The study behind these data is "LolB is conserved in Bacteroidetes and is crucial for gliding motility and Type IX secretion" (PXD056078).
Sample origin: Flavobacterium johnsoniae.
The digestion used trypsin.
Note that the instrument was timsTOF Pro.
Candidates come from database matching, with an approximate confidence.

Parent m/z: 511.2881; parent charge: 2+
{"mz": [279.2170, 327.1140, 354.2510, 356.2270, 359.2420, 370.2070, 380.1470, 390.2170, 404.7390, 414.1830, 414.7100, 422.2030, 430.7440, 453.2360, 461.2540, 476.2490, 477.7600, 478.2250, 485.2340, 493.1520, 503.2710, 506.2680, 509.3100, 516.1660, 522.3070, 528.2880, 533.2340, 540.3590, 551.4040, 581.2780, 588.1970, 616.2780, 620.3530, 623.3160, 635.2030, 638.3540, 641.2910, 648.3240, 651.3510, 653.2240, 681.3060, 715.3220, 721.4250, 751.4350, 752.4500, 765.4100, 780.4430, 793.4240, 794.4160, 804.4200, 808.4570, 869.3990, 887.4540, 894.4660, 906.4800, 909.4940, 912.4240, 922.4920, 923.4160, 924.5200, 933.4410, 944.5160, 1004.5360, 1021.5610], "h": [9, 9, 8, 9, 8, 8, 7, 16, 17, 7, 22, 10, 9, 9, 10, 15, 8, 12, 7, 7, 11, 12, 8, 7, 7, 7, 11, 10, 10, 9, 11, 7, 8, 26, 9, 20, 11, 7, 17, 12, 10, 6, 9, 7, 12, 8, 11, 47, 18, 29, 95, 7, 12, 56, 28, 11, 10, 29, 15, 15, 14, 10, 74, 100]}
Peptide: VNGLEAYKK [confident]
Modifications: none
Formula: C46H76N12O14
Precursor error: +1.2 ppm
Intensity explained: 18%
Cleavages seen: 5 of 8
Neutral mass: 1020.562 Da
Ions assigned: 509.31: y4, 638.35: y5, 751.44: y6, 808.46: y7, 404.74: y7^2, 922.49: y8, 453.24: y8-NH3^2